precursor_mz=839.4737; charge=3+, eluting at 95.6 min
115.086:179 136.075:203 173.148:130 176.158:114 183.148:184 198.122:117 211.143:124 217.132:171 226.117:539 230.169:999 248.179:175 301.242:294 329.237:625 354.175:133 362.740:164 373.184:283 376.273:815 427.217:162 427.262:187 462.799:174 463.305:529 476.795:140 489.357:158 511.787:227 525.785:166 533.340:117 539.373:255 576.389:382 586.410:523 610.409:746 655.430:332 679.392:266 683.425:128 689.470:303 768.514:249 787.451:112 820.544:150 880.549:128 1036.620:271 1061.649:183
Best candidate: (+229.16)-RRLS(+79.97)EVIYEPFQLLSK(+229.16) (confidence 0.99)
Modifications: a TMT 6/10/11-plex tag on the N-terminus, phosphorylation on S4 and a TMT 6/10/11-plex tag on K16; Calculated mass: 2515.3969 Da; Mass error: +0.9 ppm; Backbone bonds with an ion: 6 of 15; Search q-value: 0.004; Protein's organism: Homo sapiens
Annotated peaks: 230.169 whole tag, 376.273 y1, 463.305 y2, 576.389 y3, 689.470 y4, 373.184 int. PFQ, 679.392 b9-H3PO4²⁺, 136.075 imm. Y, 427.262 b5-H3PO4²⁺, 1061.649 y7, 525.785 b6²⁺, 362.740 b4-H3PO4²⁺, 476.795 b6-H3PO4²⁺, 533.340 b7-H3PO4²⁺

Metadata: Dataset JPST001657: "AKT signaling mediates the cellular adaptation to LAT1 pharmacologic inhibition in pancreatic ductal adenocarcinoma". The sample was sourced from Homo sapiens. Digest: trypsin. The mass spectrometer used for acquisition was Q Exactive.